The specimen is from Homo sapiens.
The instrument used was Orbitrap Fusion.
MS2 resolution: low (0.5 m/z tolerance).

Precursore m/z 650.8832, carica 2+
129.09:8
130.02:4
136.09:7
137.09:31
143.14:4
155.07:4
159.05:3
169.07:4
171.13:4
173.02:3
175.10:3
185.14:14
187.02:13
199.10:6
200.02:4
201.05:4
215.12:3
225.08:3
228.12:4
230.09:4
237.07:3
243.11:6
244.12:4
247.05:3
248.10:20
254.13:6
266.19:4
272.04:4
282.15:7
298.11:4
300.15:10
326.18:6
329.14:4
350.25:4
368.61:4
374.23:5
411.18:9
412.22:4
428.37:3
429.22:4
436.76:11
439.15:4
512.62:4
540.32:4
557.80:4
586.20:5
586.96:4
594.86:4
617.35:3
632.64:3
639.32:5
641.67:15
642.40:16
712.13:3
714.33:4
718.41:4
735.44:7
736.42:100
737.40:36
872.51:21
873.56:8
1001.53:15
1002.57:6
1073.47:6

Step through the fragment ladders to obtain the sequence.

Neutral mass 1299.752 Da (precursor m/z 650.8832, 2+).

y ions: C-terminus first, starting mass water plus a proton (19.018):
y 185.14: +166.12 = an open gap
y 298.11: +112.97 = L/I
y 540.32: +242.21 = a gap consistent with E + L/I, or K/Q + N
y 639.32: +99.00 = V
y 736.42: +97.10 = P
y 872.51: +136.09 = an open gap
y 1001.53: +129.02 = E
Last y ion to whole peptide (MH+): 299.23 = a gap consistent with L/I + W

In the b series, reading runs from the N-terminus and begins at a proton (1.007):
b 187.02: +186.01 = a gap consistent with W, or A + D, or E + G, or S + V
b 300.15: +113.13 = L/I
b 429.22: +129.07 = E

These singly charged ions give only part of the sequence: <186.01>LE<136.09>PV<242.21>L<166.12>. Mass does not tell L from I, so L stands for either.

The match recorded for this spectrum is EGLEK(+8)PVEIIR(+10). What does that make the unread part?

- EG: calculated 186.064, observed 186.01
- K(+8): calculated 136.109, observed 136.09
- EI: calculated 242.127, observed 242.21
- R(+10): calculated 166.109, observed 166.12
The peptide's calculated mass is 1299.752 Da.

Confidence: confident
Peak assignments: 159.05 [a2], 169.07 [b2-H2O], 185.14 [y1], 187.02 [b2], 272.04 [a3], 282.15 [b3-H2O], 298.11 [y2], 300.15 [b3], 411.18 [b4-H2O or y3], 429.22 [b4], 436.76 [y7^2], 540.32 [y4], 557.80 [y9^2], 639.32 [y5], 641.67 [precursor-H2O^2], 718.41 [y6-H2O], 736.42 [y6], 737.40 [y6 iso1], 872.51 [y7], 873.56 [y7 iso1], 1001.53 [y8], 1002.57 [y8 iso1]